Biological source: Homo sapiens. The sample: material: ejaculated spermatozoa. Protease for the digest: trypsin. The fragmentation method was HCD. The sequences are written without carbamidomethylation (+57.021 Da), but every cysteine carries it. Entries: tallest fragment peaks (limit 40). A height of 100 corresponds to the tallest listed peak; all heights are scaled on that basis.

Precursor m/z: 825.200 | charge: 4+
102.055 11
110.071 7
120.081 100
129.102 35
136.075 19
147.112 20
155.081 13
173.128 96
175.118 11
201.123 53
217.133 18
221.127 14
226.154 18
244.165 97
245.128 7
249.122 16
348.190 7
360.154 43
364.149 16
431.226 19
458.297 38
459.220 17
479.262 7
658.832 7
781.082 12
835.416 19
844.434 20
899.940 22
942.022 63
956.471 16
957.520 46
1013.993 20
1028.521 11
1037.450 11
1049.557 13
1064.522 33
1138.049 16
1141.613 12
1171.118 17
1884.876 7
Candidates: {"KKEESIEIPFDVPSTFLHLDLSWKPLTK": "90%"}
Chemical formula: C155H241N35O44
Calculated mass: 3296.7697 Da
Intensity explained: 45%
Backbone bonds with an ion: 8 of 27
Protein's organism: Homo sapiens
Identified fragments: imm E 102.06, imm H 110.07, imm F 120.08, b2 2+ 129.10, y1 147.11, internal-PFD 360.15, y4 458.30, internal-PFDV 459.22, b8 2+ 479.26, b11 2+ 658.83, y20 3+ 781.08, b7 844.43, y16 2+ 942.02, b8 957.52, b18 2+ 1049.56, y20 2+ 1171.12